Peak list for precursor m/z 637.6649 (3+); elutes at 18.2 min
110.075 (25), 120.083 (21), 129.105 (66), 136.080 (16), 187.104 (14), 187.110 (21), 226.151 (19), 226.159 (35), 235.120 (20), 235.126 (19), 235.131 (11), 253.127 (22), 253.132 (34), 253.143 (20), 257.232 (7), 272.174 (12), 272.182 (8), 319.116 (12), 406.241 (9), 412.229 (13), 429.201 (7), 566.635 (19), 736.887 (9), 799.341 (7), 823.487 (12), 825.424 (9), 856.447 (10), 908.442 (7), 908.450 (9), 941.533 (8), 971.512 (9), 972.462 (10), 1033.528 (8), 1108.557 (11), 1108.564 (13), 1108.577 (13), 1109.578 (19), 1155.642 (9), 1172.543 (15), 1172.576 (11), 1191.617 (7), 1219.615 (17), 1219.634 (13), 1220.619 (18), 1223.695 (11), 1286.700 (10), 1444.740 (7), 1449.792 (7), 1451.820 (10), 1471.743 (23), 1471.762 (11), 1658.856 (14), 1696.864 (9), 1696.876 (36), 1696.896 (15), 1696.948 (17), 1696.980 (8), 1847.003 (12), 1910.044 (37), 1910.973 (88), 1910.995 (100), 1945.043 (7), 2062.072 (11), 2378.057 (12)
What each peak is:
253.132,y2 +PH
825.424,y7
972.462,y8 +M[Oxidation]
1172.576,y10 +SI
1471.743,y12 +WI
1696.876,y14 +PK
736.887,b12^2
1658.856,b14 +SV
235.120,y2-18
1108.577,y10-64
187.110,a2
1910.995,precursor
Candidates:
1. DVPKWISIM[Oxidation]TERSVPH, probability 90%
Modified residues: oxidation on M9; Error: +0.4 ppm; Share of listed intensity explained: 27%; Backbone bonds with an ion: 7 of 15; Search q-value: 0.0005

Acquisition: The sample originates from Homo sapiens. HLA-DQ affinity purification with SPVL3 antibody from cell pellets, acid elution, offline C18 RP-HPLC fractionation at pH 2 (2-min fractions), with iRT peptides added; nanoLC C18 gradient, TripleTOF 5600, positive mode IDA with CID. Digestion enzyme: none used. Data were collected on TripleTOF 5600.